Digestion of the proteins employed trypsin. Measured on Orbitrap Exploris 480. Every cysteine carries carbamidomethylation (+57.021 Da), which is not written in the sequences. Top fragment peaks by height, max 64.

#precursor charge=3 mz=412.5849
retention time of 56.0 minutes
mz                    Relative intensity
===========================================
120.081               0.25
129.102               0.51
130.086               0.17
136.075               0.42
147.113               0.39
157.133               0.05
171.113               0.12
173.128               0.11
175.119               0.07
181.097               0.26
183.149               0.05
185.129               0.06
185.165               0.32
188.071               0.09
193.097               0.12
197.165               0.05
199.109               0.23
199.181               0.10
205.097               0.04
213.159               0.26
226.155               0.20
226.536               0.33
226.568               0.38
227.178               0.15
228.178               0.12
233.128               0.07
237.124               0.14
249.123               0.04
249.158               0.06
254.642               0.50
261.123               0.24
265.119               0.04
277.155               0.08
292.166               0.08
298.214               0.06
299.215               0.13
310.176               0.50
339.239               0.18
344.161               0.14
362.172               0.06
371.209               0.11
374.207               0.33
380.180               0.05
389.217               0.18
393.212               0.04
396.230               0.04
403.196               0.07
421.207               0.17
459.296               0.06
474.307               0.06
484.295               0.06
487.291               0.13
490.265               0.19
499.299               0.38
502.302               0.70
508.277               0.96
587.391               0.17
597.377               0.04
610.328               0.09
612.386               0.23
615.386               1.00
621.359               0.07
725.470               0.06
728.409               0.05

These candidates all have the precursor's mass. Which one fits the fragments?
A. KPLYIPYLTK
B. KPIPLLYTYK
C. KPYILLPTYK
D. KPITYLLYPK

Candidate C, KPYILLPTYK. Matches among the b and y ions: 6 for A, 4 for B, 9 for C and 3 for D.

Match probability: 99%
Identified fragments:
* 147.113 = y1
* 310.176 = y2
* 508.277 = y4
* 254.642 = y4++
* 621.359 = y5
* 226.155 = b2
* 389.217 = b3
* 502.302 = b4
* 615.386 = b5
* 129.102 = y1-H2O
* 130.086 = y1-NH3
* 292.166 = y2-H2O
* 393.212 = y3-H2O
* 490.265 = y4-H2O
* 371.209 = b3-H2O
* 484.295 = b4-H2O
* 597.377 = b5-H2O
* 474.307 = a4
* 587.391 = a5
* 171.113 = internal-PT-CO
* 181.097 = internal-PT-H2O
* 199.109 = internal-PT
* 233.128 = internal-PY-CO
* 237.124 = internal-TY-CO
* 249.158 = internal-YI-CO
* 261.123 = internal-PY
* 265.119 = internal-TY
* 277.155 = internal-YI
* 344.161 = internal-PTY-H2O
* 362.172 = internal-PTY
* 374.207 = internal-PYI
* 487.291 = internal-PYIL
* 136.075 = Imm-Y